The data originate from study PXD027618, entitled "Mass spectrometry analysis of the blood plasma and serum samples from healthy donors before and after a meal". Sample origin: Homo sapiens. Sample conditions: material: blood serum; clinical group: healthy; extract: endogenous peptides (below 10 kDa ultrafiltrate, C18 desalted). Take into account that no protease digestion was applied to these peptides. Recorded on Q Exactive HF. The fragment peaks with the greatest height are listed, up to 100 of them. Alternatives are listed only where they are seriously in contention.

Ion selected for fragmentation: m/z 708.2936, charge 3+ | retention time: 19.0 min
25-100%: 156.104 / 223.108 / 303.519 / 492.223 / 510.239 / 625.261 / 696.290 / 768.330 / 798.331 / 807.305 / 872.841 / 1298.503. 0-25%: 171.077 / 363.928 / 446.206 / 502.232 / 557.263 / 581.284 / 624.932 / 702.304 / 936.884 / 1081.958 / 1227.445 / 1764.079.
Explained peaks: 223.108: y4++, 502.232: y5, 768.330: y7, 1298.503: y13, 807.305: y16++, 872.841: y17++, 936.884: y18++, 624.932: y18+++, 510.239: b4, 581.284: b5, 696.290: b6, 492.223: b4-H2O, 446.206: int(KMAD), 625.261: y18+++ isotope
Sequences that fit:
#1 SYKMADEAGSEADHEGTHST 90%
Bond coverage: 9 of 19
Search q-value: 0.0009
From protein: Fibrinogen alpha chain (FGA, P02671)
Organism: Homo sapiens